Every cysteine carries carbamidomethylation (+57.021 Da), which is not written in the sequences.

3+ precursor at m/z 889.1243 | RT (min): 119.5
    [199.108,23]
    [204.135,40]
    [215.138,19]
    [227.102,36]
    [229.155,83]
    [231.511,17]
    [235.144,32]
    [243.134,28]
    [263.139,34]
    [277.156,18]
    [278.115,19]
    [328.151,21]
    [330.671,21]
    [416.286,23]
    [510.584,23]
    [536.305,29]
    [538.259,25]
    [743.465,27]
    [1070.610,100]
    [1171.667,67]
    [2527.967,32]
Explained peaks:
199.108	int. TP
204.135	y2
215.138	int. IT
235.144	a2
243.134	int. EI
263.139	b2
328.151	int. PTE
416.286	y4
743.465	y7
1070.610	y10
1171.667	y11
Assignment: YVWGAQEGGTFANITPTEIDVLVGK - good
Modified residues: none
Chemical formula: C122H185N29O38
Share of listed intensity explained: 58%
Cleavages seen: 6 of 24
Protein match: Profilin (pfn2b, A0A0R4IPL1)
Measured neutral mass: 2664.351 Da

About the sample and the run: Species of origin: Danio rerio. Larvae lysed, TCA/acetone precipitation, urea, DTT reduction, iodoacetamide alkylation, trypsin digestion, C18 ZipTip cleanup; Easy-nLC II nanoLC on C18 column coupled to Q Exactive, data-dependent top17, 140 min gradient. Proteins were subjected to digestion with trypsin. The instrument in this experiment was Q Exactive.